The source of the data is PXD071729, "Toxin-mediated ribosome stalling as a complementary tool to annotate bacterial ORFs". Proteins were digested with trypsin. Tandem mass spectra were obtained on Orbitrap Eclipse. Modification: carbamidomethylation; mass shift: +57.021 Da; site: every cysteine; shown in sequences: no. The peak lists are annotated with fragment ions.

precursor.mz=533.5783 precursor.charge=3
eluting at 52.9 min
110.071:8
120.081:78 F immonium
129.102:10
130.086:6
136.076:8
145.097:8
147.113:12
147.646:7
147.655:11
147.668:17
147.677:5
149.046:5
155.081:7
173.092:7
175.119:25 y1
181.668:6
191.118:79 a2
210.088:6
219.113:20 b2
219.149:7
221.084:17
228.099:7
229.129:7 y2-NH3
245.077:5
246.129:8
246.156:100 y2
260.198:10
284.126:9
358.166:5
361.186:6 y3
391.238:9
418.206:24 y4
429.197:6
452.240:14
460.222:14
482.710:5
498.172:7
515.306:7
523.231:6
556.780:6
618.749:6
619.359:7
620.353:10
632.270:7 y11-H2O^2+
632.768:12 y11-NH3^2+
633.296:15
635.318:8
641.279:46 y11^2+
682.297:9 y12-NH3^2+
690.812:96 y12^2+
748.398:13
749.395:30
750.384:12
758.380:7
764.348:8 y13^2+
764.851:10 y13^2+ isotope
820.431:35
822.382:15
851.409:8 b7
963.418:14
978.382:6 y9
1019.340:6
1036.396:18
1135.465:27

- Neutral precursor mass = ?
  Result 1597.713 Da; calc: (m/z − 1.00728) × 3.

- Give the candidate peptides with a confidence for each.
  * AFVFRDDSQDGDAR 99%

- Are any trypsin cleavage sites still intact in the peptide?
  No cut occurred after R5, so the count is 1.

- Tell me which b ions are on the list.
  b2 and b7.